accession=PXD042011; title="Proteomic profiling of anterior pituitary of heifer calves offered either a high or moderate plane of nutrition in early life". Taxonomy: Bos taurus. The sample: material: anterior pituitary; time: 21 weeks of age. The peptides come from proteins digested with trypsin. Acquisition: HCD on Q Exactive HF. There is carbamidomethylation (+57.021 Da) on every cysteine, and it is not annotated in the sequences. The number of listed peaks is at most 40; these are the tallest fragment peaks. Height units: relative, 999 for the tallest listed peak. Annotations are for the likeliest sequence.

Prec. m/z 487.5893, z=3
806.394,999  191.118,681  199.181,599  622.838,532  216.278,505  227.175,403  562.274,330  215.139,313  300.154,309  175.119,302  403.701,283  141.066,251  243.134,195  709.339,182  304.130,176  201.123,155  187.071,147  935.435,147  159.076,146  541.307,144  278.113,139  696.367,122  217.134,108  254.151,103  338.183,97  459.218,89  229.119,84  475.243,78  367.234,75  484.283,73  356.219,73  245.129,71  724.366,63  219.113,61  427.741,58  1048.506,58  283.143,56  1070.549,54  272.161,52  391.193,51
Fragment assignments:
175.12  y1 +R
338.18  y2 +Y
475.24  y3 +H
562.27  y4 +S
709.34  y5 +F
806.39  y6 +P
403.70  y6++
935.44  y7 +E
187.07  b2 +AD
300.15  b3 +L
459.22  y7-H2O++
159.08  a2
272.16  a3
356.22  int. LLE
Putative peptide: ADLLLEPFSHYR
ID confidence: high, 99%
Modified residues: none; Formula: C68H101N17O19; Mass error: +0.1 ppm; Share of listed intensity explained: 39%; Cleavages seen: 9 of 11; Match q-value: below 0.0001; Source protein: Myosin heavy chain 14 (MYH14, A0AAA9S4Q7); Protein's organism: Bos taurus